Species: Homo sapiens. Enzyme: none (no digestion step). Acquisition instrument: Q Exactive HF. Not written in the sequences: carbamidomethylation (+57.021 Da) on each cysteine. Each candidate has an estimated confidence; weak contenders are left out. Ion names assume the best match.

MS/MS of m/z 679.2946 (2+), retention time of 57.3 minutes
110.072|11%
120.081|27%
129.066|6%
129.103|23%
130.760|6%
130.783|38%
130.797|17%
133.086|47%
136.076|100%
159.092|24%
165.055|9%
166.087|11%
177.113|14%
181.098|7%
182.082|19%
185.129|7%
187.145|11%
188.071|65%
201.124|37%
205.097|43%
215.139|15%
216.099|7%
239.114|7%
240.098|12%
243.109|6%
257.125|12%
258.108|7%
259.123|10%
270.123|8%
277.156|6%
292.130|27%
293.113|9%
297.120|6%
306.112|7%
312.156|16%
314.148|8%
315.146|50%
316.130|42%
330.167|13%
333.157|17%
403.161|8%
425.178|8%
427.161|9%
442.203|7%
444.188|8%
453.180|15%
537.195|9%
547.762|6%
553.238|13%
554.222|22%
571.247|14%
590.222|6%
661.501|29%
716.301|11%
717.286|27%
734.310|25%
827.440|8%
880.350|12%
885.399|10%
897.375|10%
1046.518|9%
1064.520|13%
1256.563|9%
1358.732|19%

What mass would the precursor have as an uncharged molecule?
1356.575 Da, calculated as (m/z − 1.00728) × 2.

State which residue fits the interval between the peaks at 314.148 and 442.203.
Gap: 128.055 | Match: glutamine (Q) | Residue mass: 128.059

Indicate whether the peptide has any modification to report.
None to report.

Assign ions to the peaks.
y1 +W (205.097), y2 +Q (333.157), b3 +QAN (314.148), b4 +Q (442.203), b5 +E (571.247), b6 +Y (734.310), b7 +Y (897.375), y2-18 (315.146), y2-17 (316.130), y3-17 (444.188), b3-17 (297.120), b4-17 (425.178), b5-18 (553.238), b5-17 (554.222), b6-18 (716.301), b6-17 (717.286), b7-17 (880.350), immonium Y (136.076), immonium W (159.092)

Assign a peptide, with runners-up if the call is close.
* QANQEYYQQW | high, 99%

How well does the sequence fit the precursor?
Calculated m/z 679.2940 implies an error of +0.9 ppm.

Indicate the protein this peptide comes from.
Period circadian protein homolog 1 (PER1, O15534), residues 176 to 185.

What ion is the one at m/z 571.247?
The peak at m/z 571.247 is b5: the first 5 residues (QANQE), charge 1+.

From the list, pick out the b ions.
b3, b4, b5, b6 and b7.